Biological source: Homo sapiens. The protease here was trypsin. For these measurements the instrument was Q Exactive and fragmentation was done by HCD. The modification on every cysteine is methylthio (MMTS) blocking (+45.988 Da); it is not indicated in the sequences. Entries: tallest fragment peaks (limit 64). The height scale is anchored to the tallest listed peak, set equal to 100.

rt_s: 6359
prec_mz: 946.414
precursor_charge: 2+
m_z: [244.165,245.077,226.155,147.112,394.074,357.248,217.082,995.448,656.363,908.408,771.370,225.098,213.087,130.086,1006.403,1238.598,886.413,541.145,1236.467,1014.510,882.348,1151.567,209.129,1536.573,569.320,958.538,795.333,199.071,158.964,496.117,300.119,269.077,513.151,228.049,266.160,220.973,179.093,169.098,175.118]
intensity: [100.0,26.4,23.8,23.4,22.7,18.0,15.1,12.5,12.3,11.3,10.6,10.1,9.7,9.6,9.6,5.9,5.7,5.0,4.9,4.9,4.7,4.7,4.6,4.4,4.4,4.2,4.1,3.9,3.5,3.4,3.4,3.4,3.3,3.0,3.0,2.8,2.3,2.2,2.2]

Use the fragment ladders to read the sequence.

A neutral mass of 1890.813 Da follows from the precursor at m/z 946.414 with charge 2+.

y ions: C-terminus first, starting mass water plus a proton (19.018):
y1 147.112: +128.094 = K
y2 244.165: +97.053 = P
y3 357.248: +113.083 = L/I
y ion 656.363: +299.115 = a gap, left open
y ion 886.413: +230.050 = possibly D + D
y ion 1014.510: +128.097 = K
y ion 1151.567: +137.057 = H
y ion 1238.598: +87.031 = S
Last y ion to whole peptide (MH+): 653.22 = a gap, left open

In the b series, reading runs from the N-terminus and begins at a proton (1.007):
b2 245.077: +244.070 = a gap, perhaps D + E, or M(+15.99) + P
b3 394.074: +148.997 = C(+45.99)
b4 541.145: +147.071 = F
b ion 1006.403: +465.258 = a gap, left open
b ion 1236.467: +230.064 = possibly D + D

Joining the ladders at b 541.145 and y 1238.598: 113.09 = L/I

These singly charged ions give only part of the sequence: [gap 244.070]CFLSHK[gap 230.064][gap 299.115]LPK. Mass does not tell L from I, so L stands for either.

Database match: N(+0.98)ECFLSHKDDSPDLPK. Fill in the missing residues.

Gap 244.070 -> N(+0.98)E (244.070)
Gap 230.064 -> DD (230.054)
Gap 299.115 -> SPD (299.112)
Total: 1890.813 Da calculated, 1890.813 Da from the precursor.

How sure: 95%
Fragment assignments:
244.165  y(2)
245.077  b(2)
226.155  y(2)-H2O
147.112  y(1)
394.074  b(3)
357.248  y(3)
217.082  a(2)
656.363  y(6)
225.098  internal SH
213.087  internal PD
130.086  y(1)-NH3
1006.403  b(8)
1238.598  y(11)
886.413  y(8)
541.145  b(4)
1236.467  b(10)
1014.510  y(9)
1151.567  y(10)
300.119  internal DSP
228.049  b(2)-NH3
266.160  internal HK